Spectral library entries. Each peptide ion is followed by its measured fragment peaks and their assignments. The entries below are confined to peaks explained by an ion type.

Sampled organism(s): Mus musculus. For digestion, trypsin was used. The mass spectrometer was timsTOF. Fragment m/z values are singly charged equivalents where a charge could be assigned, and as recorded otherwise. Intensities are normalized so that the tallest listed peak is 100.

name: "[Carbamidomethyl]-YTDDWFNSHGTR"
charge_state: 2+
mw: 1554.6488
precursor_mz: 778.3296
msms:
  110.072: 8  # imm H
  120.081: 9  # imm F
  136.076: 23  # imm Y
  159.077: 3  # internal-GT
  159.092: 6  # imm W
  175.119: 11  # y1
  193.097: 100  # a1
  294.144: 9  # a2
  304.131: 3  # b2-H2O
  322.140: 8  # b2
  333.189: 11  # y3
  470.250: 8  # y4
  552.195: 14  # b4
  557.280: 8  # y5
  671.322: 17  # y6
  801.365: 3  # y7-NH3
  818.391: 27  # y7
  1004.473: 23  # y8
  1119.501: 16  # y9
  1234.526: 35  # y10
  1335.575: 21  # y11
Conf.: probable, 85%